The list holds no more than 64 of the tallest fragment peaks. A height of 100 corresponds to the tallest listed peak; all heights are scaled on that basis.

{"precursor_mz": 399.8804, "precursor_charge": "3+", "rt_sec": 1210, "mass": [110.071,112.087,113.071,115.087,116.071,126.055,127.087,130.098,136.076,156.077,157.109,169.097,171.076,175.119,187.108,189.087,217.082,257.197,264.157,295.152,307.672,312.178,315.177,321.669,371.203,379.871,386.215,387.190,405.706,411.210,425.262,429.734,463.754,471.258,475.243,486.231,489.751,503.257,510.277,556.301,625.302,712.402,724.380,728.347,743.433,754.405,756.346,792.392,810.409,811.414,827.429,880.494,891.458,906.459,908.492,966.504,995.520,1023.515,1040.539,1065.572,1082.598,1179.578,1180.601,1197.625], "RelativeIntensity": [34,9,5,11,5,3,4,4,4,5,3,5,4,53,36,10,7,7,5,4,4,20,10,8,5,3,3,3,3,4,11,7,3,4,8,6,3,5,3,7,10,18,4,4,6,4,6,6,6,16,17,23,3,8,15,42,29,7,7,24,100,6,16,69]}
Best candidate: DVRDRMIHR (confident)
Mods: none
Chemical formula: C48H84N20O14S
Calculated monoisotopic mass: 1196.6197 Da
Intensity explained: 68%
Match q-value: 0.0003
From protein: Actin-binding LIM protein 1 (ABLIM1, O14639)
Species: Homo sapiens
Precursor neutral mass: 1196.619 Da
Order not shown by the fragments: V2-R3
Fragment ions:
* 110.071 = Imm-H
* 112.087 = Imm-R-NH3
* 157.109 = y1-H2O
* 175.119 = y1
* 187.108 = a2
* 295.152 = y2-NH3
* 312.178 = y2
* 321.669 = b5^2+
* 371.203 = b3
* 387.190 = b6^2+
* 405.706 = y6-NH3^2+
* 425.262 = y3
* 486.231 = b4
* 503.257 = b8-H2O^2+
* 556.301 = y4
* 625.302 = b5-NH3
* 712.402 = y5
* 756.346 = b6-NH3
* 810.409 = y6-NH3
* 827.429 = y6
* 966.504 = y7-NH3
* 995.520 = a8
* 1023.515 = b8
* 1065.572 = y8-NH3
* 1082.598 = y8
* 1197.625 = precursor

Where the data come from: Taxon: Homo sapiens. Sample conditions: material: lung tumor tissue; clinical group: non-small cell lung carcinoma; extract: MHC class I immunoprecipitation (W6/32), eluted peptides. Prep note: protease digestion skipped. Spectra were acquired on orbitrap.